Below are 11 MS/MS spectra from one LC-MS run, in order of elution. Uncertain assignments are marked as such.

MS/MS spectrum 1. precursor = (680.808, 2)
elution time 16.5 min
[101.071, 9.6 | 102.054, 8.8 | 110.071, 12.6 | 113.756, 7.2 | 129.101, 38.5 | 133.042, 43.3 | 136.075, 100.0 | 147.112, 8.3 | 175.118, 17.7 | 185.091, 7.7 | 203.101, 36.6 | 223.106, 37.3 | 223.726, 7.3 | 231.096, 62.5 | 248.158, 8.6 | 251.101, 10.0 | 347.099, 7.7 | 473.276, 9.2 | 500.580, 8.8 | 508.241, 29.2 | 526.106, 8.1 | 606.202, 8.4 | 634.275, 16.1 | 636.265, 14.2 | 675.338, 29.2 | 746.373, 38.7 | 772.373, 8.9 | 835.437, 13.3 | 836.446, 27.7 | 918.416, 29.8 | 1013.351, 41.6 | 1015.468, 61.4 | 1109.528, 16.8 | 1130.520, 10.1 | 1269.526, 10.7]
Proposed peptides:
1) TENPGDASDLQGR selected as M+1: fair, 70%
2) TEN(deam)PGDASDLQGR: speculative, 20%
Organism: Homo sapiens | Measured neutral mass: 1359.601 Da (M+1 peak)
Explained peaks (best match):
175.118 → y_1
473.276 → y_4
675.338 → y_6
746.373 → y_7
918.416 → y_9
1015.468 → y_10
508.241 → y_10++
231.096 → b_2
203.101 → a_2
101.071 → Q immonium
102.054 → E immonium

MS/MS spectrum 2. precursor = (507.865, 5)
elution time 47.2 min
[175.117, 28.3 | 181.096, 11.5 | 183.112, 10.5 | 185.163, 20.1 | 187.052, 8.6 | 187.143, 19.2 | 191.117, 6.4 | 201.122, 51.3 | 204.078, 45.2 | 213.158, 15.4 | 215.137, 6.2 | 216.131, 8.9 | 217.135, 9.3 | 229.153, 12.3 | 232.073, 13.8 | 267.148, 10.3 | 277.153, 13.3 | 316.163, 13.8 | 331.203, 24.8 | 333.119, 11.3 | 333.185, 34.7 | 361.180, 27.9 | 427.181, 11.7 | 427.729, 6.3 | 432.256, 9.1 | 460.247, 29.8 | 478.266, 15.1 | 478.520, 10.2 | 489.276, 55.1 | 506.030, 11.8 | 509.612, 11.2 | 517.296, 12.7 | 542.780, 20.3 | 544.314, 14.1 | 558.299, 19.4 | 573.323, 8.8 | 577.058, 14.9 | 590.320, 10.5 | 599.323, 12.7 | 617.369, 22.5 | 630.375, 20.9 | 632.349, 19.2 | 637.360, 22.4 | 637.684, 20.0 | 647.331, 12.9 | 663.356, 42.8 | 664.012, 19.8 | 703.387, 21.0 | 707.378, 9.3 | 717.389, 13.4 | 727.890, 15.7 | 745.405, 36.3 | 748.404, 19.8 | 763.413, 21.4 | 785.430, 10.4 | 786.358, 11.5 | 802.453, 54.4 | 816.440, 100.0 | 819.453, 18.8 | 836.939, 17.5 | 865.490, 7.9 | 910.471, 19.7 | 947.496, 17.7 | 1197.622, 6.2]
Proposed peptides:
1) C(cam)ATSKPAFFAEKLHQAMKGVGTR: firm, 99%
Mods: carbamidomethylation on C1 | Calculated monoisotopic mass: 2534.2886 Da | Organism: Homo sapiens | Measured neutral mass: 2534.289 Da | Residues the ladder does not order: C1-A2, S4-K5, P6-A7, E11-K12, G21-T22
Explained peaks:
175.117 → y_1
333.185 → y_3
432.256 → y_4
489.276 → y_5
617.369 → y_6
748.404 → y_7
819.453 → y_8
947.496 → y_9
542.780 → y_10++
1197.622 → y_11
599.323 → y_11++
727.890 → y_13++
763.413 → y_14++
836.939 → y_15++
558.299 → y_15+++
910.471 → y_16++
663.356 → y_18+++
232.073 → b_2
333.119 → b_3
316.163 → y_3-NH3
590.320 → y_11-H2O++
204.078 → a_2

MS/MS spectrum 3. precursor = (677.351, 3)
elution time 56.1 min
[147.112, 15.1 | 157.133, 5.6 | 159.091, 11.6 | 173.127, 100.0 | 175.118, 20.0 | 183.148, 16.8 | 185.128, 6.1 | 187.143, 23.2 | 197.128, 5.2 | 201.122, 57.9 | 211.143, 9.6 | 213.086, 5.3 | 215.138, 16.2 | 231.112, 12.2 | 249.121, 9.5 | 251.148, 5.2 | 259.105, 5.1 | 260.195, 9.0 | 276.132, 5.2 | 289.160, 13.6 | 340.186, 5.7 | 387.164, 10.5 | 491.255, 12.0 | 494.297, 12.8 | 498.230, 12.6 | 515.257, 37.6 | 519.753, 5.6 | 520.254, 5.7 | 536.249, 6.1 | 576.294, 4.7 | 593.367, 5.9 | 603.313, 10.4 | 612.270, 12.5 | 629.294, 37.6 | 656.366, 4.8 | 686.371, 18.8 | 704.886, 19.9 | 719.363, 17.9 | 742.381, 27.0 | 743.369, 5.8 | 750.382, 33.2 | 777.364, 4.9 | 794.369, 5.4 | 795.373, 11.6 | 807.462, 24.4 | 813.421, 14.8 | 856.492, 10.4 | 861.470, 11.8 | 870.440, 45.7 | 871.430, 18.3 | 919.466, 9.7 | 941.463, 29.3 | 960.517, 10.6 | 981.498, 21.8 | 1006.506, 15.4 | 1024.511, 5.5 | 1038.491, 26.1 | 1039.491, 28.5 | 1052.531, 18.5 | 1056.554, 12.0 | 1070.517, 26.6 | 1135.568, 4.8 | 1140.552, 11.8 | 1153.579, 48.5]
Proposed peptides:
1) TLKEMFPIEAGAINPENR: firm, 99%
Mods: none | Calculated monoisotopic mass: 2029.0303 Da | Measured neutral mass: 2029.031 Da | Residues the ladder does not order: T1-L2, K3-M5, P7-I8, E9-A10, P15-E16
Explained peaks:
175.118 → y_1
289.160 → y_2
515.257 → y_4
629.294 → y_5
742.381 → y_6
813.421 → y_7
870.440 → y_8
1070.517 → y_10
215.138 → b_2
603.313 → b_5
750.382 → b_6
960.517 → b_8
498.230 → y_4-NH3
612.270 → y_5-NH3
197.128 → b_2-H2O
187.143 → a_2
340.186 → internal PIE
536.249 → internal KEMF

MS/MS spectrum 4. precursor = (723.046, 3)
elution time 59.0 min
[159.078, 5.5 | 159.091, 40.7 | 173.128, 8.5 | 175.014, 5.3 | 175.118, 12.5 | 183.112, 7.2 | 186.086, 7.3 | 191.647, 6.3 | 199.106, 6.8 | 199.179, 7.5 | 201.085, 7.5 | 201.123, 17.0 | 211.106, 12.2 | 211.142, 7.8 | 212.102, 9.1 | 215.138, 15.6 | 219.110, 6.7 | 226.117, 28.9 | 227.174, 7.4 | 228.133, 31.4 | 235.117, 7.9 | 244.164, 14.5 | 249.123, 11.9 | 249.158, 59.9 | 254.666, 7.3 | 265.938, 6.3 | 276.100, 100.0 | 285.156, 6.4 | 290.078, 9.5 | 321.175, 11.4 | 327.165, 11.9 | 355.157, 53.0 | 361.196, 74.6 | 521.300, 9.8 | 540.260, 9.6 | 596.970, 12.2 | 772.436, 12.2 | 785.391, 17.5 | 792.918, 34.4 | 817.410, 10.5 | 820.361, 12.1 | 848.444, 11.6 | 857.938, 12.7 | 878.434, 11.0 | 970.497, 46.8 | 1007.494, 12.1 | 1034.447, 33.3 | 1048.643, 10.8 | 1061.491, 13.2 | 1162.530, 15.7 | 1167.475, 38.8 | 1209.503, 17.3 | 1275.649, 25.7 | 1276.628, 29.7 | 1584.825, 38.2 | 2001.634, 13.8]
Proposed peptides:
1) VQPQEPLVLKDVENTDWR selected as M+1: good, 90%
Mods: none | Calculated monoisotopic mass: 2165.1117 Da | Organism: Homo sapiens | Measured neutral mass: 2166.116 Da (M+1 peak) | Residues the ladder does not order: V1-Q2, P3-E5, P6-K10, D11-V12, E13-D16
Explained peaks:
175.118 → y_1
361.196 → y_2
820.361 → y_6
1034.447 → y_8
1584.825 → y_13
792.918 → y_13++
228.133 → b_2
211.106 → b_2-NH3
355.157 → internal PQE
159.091 → W immonium

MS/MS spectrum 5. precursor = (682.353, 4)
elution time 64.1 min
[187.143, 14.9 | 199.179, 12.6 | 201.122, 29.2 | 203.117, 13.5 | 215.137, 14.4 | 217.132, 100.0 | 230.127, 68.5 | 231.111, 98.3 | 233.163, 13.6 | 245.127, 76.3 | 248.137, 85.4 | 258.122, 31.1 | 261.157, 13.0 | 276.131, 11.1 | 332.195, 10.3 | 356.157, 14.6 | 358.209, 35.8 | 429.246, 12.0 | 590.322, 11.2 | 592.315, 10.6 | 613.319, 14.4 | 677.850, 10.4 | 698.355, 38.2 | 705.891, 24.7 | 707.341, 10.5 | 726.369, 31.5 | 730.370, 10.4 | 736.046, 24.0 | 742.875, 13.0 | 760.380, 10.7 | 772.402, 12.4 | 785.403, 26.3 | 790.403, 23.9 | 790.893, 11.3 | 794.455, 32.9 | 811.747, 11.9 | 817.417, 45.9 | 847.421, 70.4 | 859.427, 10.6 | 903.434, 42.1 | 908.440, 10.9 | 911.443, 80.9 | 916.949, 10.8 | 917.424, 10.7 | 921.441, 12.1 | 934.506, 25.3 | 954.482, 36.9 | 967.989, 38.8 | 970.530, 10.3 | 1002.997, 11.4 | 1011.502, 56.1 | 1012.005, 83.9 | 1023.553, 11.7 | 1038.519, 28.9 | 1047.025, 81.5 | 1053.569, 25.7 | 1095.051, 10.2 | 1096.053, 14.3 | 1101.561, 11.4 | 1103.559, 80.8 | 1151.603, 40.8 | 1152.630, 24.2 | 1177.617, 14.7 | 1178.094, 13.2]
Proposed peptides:
1) QFPFLASIQNQGRHFC(cam)GGALIHAR selected as M+1: good, 90%
Mods: carbamidomethylation on C16 | Calculated monoisotopic mass: 2724.3819 Da | Organism: Homo sapiens | Measured neutral mass: 2725.383 Da (M+1 peak) | Residues the ladder does not order: Q1-F2, P3-F4, G12-H14, G17-R24
Explained peaks:
794.455 → y_8
954.482 → y_9
1101.561 → y_10
726.369 → y_13++
790.403 → y_14++
847.421 → y_15++
911.443 → y_16++
967.989 → y_17++
1011.502 → y_18++
1047.025 → y_19++
698.355 → y_19+++
1103.559 → y_20++
736.046 → y_20+++
817.417 → y_22+++
613.319 → y_22++++
276.131 → b_2
332.195 → y_6-NH3++
1002.997 → y_18-NH3++
1038.519 → y_19-NH3++
1095.051 → y_20-NH3++
258.122 → b_2-H2O
356.157 → b_3-NH3
248.137 → a_2
677.850 → p-NH3++++
201.122 → internal SI
217.132 → internal FP-CO
233.163 → internal FL-CO
245.127 → internal FP
261.157 → internal FL
358.209 → internal PFL
429.246 → internal PFLA
1012.005 → y_18++ isotope

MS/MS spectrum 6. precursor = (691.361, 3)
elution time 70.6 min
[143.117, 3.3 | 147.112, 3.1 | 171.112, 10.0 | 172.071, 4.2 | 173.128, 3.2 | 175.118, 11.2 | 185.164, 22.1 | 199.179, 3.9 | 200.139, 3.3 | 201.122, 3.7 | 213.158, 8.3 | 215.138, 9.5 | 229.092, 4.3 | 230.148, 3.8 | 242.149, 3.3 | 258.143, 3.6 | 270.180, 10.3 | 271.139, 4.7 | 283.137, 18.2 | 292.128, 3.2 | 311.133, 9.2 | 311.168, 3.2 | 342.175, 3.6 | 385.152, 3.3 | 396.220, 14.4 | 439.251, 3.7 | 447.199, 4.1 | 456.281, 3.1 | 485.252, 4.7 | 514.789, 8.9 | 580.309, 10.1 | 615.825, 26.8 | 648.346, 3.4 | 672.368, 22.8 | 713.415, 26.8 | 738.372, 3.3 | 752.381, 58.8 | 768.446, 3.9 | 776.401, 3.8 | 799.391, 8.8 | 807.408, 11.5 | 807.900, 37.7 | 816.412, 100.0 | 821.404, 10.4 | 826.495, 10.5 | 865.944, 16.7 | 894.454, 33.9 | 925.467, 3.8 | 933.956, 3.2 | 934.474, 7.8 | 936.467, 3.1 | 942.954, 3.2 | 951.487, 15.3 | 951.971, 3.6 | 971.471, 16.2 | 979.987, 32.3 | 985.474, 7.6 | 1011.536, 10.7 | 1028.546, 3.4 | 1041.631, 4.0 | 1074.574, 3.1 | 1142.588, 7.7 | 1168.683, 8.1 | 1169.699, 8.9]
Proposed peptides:
1) LGNGVQC(cam)LAMGWGLLGRNR: firm, 99%
Mods: carbamidomethylation on C7 | Calculated monoisotopic mass: 2071.0568 Da | Organism: Homo sapiens | Measured neutral mass: 2071.061 Da | Residues the ladder does not order: G11-N18
Explained peaks:
175.118 → y_1
514.789 → y_9++
580.309 → y_10++
615.825 → y_11++
672.368 → y_12++
752.381 → y_13++
816.412 → y_14++
865.944 → y_15++
894.454 → y_16++
951.487 → y_17++
979.987 → y_18++
171.112 → b_2
342.175 → b_4
485.252 → y_4-NH3
768.446 → y_7-NH3
1011.536 → y_9-NH3
1142.588 → y_10-NH3
807.900 → y_14-NH3++
942.954 → y_17-NH3++
971.471 → y_18-NH3++
143.117 → a_2
172.071 → internal GN
229.092 → internal GNG
271.139 → internal NGV

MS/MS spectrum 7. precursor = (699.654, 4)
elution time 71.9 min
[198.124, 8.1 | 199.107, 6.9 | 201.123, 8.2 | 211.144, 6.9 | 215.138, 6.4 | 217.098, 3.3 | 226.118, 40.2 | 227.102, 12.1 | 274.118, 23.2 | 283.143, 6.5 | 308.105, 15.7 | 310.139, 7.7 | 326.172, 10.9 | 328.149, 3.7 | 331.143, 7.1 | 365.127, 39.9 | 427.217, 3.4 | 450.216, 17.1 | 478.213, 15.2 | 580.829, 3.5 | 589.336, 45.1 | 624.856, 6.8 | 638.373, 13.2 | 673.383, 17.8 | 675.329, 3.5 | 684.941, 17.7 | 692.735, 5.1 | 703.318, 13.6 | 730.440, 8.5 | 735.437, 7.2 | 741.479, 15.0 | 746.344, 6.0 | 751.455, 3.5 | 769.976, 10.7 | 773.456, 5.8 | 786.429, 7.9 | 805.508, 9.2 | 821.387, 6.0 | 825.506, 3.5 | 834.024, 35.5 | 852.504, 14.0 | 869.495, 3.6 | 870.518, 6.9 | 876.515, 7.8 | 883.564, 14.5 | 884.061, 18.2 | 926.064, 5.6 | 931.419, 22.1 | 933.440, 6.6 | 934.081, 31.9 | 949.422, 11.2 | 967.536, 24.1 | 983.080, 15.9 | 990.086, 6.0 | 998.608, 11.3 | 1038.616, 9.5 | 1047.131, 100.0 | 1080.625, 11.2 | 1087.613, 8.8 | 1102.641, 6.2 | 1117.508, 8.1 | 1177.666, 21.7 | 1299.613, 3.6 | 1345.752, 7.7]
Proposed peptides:
1) FC(cam)GLPQPETVGQLGTVLRNLKLARK: good, 90%
Mods: carbamidomethylation on C2 | Calculated monoisotopic mass: 2794.5640 Da | Organism: Homo sapiens | Measured neutral mass: 2794.587 Da | Residues the ladder does not order: F1-C2, P5-Q6, G14-K25
Explained peaks:
684.941 → y_12++
741.479 → y_13++
805.508 → y_14++
834.024 → y_15++
883.564 → y_16++
934.081 → y_17++
998.608 → y_18++
1047.131 → y_19++
773.456 → y_21+++
308.105 → b_2
365.127 → b_3
478.213 → b_4
703.318 → b_6
825.506 → y_15-NH3++
990.086 → y_18-NH3++
1038.616 → y_19-NH3++
1102.641 → y_20-NH3++
450.216 → a_4
675.329 → a_6
198.124 → internal PQ-CO
199.107 → internal PE-CO
201.123 → internal TV
211.144 → internal LP
226.118 → internal PQ
227.102 → internal PE
310.139 → internal PET-H2O
328.149 → internal PET
331.143 → internal C(cam)GL
427.217 → internal PETV
884.061 → y_16++ isotope

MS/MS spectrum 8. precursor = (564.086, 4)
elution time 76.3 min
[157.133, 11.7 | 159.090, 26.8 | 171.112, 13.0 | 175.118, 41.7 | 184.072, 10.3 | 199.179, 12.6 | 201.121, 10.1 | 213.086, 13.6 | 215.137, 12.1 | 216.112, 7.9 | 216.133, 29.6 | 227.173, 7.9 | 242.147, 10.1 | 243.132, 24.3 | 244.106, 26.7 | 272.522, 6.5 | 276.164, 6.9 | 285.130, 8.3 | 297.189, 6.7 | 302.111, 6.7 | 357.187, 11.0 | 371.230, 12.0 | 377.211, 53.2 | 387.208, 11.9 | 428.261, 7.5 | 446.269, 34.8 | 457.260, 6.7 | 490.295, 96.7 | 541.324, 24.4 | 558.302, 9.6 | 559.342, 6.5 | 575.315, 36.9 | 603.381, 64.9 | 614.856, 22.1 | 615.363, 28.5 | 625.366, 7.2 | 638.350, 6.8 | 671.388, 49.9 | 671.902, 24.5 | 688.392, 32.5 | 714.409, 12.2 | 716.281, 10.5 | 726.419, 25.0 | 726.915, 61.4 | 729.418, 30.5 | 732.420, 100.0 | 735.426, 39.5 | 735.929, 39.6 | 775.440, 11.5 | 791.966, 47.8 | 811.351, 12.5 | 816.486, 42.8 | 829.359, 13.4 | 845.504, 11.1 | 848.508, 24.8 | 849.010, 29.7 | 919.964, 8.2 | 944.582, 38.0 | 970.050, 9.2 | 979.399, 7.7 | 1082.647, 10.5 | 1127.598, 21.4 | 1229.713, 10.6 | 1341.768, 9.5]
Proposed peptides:
1) SKVGWLIQLFHKKIESALR: firm, 99%
Mods: none | Calculated monoisotopic mass: 2252.3157 Da | Organism: Homo sapiens | Measured neutral mass: 2252.315 Da | Residues the ladder does not order: S1-K2, G4-W5, Q8-L9, S16-L18
Explained peaks:
175.118 → y_1
446.269 → y_4
575.315 → y_5
688.392 → y_6
816.486 → y_7
944.582 → y_8
541.324 → y_9++
614.856 → y_10++
735.426 → y_12++
791.966 → y_13++
848.508 → y_14++
970.050 → y_16++
216.133 → b_2
558.302 → b_5
671.388 → b_6
428.261 → y_4-H2O
726.419 → y_12-H2O++
726.915 → y_12-NH3++
297.189 → b_3-H2O
199.179 → internal LI-CO
215.137 → internal IE-CO
216.112 → internal GW-CO
227.173 → internal LI
242.147 → internal IQ
243.132 → internal IE
244.106 → internal GW
285.130 → internal FH
357.187 → internal GWL
159.090 → W immonium
615.363 → y_10++ isotope
735.929 → y_12++ isotope
849.010 → y_14++ isotope

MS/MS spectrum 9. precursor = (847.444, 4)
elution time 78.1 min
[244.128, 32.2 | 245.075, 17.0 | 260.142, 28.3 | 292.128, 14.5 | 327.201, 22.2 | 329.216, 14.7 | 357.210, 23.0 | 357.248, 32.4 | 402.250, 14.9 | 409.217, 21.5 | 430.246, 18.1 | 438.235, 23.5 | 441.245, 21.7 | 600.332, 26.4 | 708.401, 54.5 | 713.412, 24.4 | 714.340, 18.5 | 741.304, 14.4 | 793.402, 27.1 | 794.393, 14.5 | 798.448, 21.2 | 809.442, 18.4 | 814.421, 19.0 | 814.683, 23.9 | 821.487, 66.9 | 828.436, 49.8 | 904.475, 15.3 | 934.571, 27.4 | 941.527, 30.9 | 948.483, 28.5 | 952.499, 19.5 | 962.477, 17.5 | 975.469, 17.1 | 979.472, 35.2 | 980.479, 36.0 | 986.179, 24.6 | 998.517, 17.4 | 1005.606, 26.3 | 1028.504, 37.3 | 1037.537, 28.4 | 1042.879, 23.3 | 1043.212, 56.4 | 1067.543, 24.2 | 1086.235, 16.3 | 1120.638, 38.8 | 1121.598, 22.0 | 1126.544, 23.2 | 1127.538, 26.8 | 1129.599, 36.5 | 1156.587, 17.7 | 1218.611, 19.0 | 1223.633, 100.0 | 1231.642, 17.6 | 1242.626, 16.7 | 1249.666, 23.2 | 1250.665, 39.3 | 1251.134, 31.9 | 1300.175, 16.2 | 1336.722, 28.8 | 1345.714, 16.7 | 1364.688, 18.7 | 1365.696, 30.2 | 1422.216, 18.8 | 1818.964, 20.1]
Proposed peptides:
1) MKGLIDEVNQDFTNRINKLKNSLFEYQK selected as M+1: good, 90%
Mods: none | Calculated monoisotopic mass: 3384.7500 Da | Organism: Homo sapiens | Measured neutral mass: 3385.747 Da (M+1 peak) | Residues the ladder does not order: M1-K2, G3-L4, N9-Q10, D11-L19, N21-L23, F24-E25, Y26-K28
Explained peaks:
438.235 → y_3
714.340 → y_5
1028.504 → y_8
1156.587 → y_9
1129.599 → y_18++
1250.665 → y_20++
1300.175 → y_21++
1364.688 → y_22++
1422.216 → y_23++
948.483 → y_23+++
986.179 → y_24+++
1042.879 → y_26+++
260.142 → b_2
430.246 → b_4
1336.722 → b_23++
794.393 → b_14-H2O++
402.250 → a_4
1043.212 → y_26+++ isotope

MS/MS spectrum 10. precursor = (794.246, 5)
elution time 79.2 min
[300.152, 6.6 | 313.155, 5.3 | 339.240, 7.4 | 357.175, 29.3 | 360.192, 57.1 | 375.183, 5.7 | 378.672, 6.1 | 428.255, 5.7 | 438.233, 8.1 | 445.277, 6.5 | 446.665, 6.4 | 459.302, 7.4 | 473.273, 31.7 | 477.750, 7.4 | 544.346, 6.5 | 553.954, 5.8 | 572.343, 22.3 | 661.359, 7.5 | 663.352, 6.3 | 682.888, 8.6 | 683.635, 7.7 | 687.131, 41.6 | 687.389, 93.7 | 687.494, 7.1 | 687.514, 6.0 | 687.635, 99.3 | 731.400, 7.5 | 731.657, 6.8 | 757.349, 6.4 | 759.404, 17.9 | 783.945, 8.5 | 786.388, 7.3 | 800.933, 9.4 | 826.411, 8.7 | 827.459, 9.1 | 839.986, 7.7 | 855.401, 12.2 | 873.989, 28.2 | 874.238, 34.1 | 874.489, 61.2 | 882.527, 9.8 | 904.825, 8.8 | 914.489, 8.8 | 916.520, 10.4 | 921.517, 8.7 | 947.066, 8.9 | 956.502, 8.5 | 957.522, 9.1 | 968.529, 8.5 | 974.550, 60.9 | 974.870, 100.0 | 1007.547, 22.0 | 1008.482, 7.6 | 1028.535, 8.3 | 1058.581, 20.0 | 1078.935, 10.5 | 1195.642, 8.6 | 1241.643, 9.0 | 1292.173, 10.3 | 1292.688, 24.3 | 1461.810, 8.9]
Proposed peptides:
1) SSLSVPYVIVPLKTGLQEVEVKAAVYHHFISDGVRK selected as M+1: fair, 80%
2) SSLSVPYVIVPLKTGLQ(deam)EVEVKAAVYHHFISDGVRK: speculative, 10%
Organism: Homo sapiens | Measured neutral mass: 3966.194 Da (M+1 peak)
Explained peaks (best match):
459.302 → y_4
661.359 → y_6
921.517 → y_8
1058.581 → y_9
1195.642 → y_10
1241.643 → y_22++
1292.173 → y_23++
974.550 → y_26+++
1007.547 → y_27+++
375.183 → b_4
357.175 → b_4-H2O

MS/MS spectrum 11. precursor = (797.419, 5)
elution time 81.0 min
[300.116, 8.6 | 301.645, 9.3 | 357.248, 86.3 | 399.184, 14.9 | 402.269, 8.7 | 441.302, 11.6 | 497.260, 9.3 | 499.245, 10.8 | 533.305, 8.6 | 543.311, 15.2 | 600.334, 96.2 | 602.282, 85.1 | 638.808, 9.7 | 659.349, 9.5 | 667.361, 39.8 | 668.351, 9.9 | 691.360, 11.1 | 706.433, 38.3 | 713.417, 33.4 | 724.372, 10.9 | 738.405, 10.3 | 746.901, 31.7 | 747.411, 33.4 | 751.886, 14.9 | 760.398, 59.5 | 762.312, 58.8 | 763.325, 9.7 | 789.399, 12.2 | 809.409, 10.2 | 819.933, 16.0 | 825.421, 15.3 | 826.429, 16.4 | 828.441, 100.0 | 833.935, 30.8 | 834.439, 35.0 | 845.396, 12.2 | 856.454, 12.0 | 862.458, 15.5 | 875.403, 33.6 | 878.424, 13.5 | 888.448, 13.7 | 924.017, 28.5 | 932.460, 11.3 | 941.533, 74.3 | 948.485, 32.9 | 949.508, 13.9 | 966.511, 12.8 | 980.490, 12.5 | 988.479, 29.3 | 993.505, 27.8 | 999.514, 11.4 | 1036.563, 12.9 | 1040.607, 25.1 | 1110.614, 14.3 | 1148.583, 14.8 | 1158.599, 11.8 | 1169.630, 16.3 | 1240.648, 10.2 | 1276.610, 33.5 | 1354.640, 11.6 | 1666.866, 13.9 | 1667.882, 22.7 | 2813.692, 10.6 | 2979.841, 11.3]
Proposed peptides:
1) AILDKLHNLNSNWFPEGSKPFIYQEVIDLGGEPIK selected as M+1: fair, 70%
2) AILDKLHNLNSNWFPEGSKPFIYQ(deam)EVIDLGGEPIK: speculative, 20%
Measured neutral mass: 3982.059 Da (M+1 peak)
Explained peaks (best match):
357.248 → y_3
543.311 → y_5
600.334 → y_6
713.417 → y_7
828.441 → y_8
941.533 → y_9
1169.630 → y_11
1158.599 → y_21++
667.361 → b_12++
760.398 → b_13++
1666.866 → b_14
833.935 → b_14++
1036.563 → y_19-H2O++
751.886 → b_13-NH3++
825.421 → b_14-NH3++
834.439 → b_14++ isotope
1667.882 → b_14 isotope

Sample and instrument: Sample species: Homo sapiens. Conditions of this sample: material: urine; method: MStern blot, Q Exactive, 75 min gradient, DDA. Proteolysis was carried out with trypsin. Fragmentation type: HCD.